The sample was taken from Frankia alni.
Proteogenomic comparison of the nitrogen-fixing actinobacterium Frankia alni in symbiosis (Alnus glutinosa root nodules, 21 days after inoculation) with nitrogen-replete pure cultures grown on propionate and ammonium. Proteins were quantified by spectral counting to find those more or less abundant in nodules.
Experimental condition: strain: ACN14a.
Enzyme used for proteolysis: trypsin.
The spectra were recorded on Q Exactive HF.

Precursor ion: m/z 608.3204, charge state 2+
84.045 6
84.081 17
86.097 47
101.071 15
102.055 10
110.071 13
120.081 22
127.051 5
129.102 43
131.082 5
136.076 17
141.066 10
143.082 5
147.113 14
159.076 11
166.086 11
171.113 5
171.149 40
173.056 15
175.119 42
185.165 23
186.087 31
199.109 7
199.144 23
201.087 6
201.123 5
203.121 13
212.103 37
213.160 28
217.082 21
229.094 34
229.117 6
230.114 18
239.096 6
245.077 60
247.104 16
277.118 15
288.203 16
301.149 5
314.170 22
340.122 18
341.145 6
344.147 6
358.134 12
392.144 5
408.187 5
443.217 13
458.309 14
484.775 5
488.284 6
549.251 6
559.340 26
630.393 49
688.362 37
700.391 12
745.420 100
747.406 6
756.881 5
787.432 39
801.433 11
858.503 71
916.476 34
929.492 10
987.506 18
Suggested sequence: GDGQLDATAVIR
Match probability: 99%
Chemical formula: C50H86N16O19; Theoretical neutral mass: 1214.6255 Da; Mass error: +0.6 ppm; Bonds covered: 7 of 11; Species: Frankia alni; Neutral mass: 1214.626 Da
Identified fragments: 84.045 = imm Q-NH3; 86.097 = imm L/I; 101.071 = imm Q; 173.056 = b2; 175.119 = y1; 288.203 = y2; 340.122 = b4-H2O; 358.134 = b4; 458.309 = y4; 484.775 = y9-H2O 2+; 630.393 = y6; 745.420 = y7; 858.503 = y8